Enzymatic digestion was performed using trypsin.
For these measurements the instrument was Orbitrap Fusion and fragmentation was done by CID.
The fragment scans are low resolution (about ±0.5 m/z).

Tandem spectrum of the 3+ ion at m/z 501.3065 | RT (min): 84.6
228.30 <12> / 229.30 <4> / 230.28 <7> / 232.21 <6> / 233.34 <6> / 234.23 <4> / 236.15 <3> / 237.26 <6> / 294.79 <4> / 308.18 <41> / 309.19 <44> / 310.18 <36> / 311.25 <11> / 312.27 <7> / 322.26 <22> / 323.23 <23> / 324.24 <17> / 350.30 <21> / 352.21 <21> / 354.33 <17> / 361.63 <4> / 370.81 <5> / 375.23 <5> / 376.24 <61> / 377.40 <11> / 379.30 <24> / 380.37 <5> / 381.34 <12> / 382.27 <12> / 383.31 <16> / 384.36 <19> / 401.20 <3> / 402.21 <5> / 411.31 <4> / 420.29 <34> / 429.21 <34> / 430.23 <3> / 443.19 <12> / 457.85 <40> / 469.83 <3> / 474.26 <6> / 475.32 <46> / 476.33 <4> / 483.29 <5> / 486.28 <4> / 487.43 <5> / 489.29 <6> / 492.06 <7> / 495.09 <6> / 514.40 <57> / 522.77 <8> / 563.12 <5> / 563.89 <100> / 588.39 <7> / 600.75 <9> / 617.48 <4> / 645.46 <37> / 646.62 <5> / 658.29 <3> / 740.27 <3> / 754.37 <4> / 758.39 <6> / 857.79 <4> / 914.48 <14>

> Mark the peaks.
y(1)+ +K[TMT6plex] = 376.24, y(2)+ +V = 475.32, y(3)+ +L = 588.39, y(4)+ +G = 645.46, y(4)++ = 323.23, b(5)+ = 758.39, b(6)++ +V = 429.21, b(7)+ +G = 914.48, b(7)++ = 457.85, b(8)++ +L = 514.40, b(9)++ +V = 563.89, b(6)-H2O++ = 420.29, y(1)+ iso1 = 377.40, y(2)+ iso1 = 476.33, y(4)+ iso1 = 646.62

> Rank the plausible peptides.
[TMT6plex]-NPESTVGLVK[TMT6plex]
Certainty: near certain, 98%

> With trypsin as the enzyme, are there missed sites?
None were missed.

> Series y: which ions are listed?
y1, y2, y3 and y4.

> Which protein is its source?
26S proteasome non-ATPase regulatory subunit 4 (PAPYR_1174, A0ABQ8USA9), residues 218 to 227.

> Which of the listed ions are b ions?
b5, b6, b7, b8 and b9.